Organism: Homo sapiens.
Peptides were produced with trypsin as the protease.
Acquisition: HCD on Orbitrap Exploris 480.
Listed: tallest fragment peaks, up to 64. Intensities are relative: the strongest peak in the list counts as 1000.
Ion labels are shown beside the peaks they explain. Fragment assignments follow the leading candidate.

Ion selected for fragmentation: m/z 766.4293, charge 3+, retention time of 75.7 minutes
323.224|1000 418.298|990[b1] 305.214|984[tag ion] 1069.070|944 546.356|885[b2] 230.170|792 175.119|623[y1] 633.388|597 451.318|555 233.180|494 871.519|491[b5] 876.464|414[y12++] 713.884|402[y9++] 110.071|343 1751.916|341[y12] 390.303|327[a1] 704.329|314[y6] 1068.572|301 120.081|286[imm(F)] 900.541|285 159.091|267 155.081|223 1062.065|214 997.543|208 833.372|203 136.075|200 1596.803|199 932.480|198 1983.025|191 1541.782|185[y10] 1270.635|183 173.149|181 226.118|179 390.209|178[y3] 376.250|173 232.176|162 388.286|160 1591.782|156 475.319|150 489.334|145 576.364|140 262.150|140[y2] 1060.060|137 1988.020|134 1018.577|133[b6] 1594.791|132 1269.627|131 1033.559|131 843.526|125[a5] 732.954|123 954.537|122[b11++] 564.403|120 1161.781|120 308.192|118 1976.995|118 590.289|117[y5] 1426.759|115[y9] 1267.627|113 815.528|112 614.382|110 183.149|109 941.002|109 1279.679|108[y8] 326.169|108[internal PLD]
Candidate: (+304.21)-LQPLDFK(+304.21)E(+14.02)NAEQSR [likely, 65%]
Precursor neutral mass: 2296.266 Da